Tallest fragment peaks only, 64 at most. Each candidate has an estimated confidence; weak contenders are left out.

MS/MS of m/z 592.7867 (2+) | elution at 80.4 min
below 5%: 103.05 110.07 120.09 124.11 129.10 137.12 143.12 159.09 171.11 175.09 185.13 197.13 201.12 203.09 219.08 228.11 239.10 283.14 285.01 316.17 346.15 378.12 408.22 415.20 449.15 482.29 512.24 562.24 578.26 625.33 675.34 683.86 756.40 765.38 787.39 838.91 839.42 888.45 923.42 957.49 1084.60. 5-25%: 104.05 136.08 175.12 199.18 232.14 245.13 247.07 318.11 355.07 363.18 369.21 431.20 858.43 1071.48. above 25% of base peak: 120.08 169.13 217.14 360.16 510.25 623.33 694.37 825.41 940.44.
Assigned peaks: 175.12 = y1 +R; 232.14 = y2 +G; 363.18 = y3 +M; 510.25 = y4 +F; 623.33 = y5 +L; 694.37 = y6 +A; 825.41 = y7 +M; 940.44 = y8 +D; 1071.48 = y9 +M; 245.13 = b2 +LM; 360.16 = b3 +D; 562.24 = b5 +MA; 346.15 = y3-NH3; 217.14 = a2; 175.09 = int(MA-CO); 185.13 = int(AL); 203.09 = int(MA); 219.08 = int(MD-CO); 247.07 = int(MD); 316.17 = int(MAL); 318.11 = int(DMA); 378.12 = int(MDM); 431.20 = int(DMAL); 449.15 = int(MDMA); 104.05 = immonium M; 120.08 = immonium F
ID: LMDMALFMGR (prob. 99%)
PTMs: none
Formula: C51H85N13O13S3
Calculated mass: 1183.5552 Da
Precursor error: +3.1 ppm
Matched intensity: 72%
Backbone bonds with an ion: 9 of 9
Protein: Nuclear pore complex protein Nup98-Nup96 (NUP98, P52948)
Position in protein: 1132-1141
Neutral mass: 1183.559 Da
Order not shown by the fragments: none

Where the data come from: Species sampled: Homo sapiens. The sample: extract: whole proteome; method: triplex SILAC (light/medium/heavy), basic reversed-phase fractionation, Q Exactive; silac mix: light DMSO, medium lenalidomide 1 uM, heavy lenalidomide 10 uM; fraction: 06. Fragmentation technique: HCD.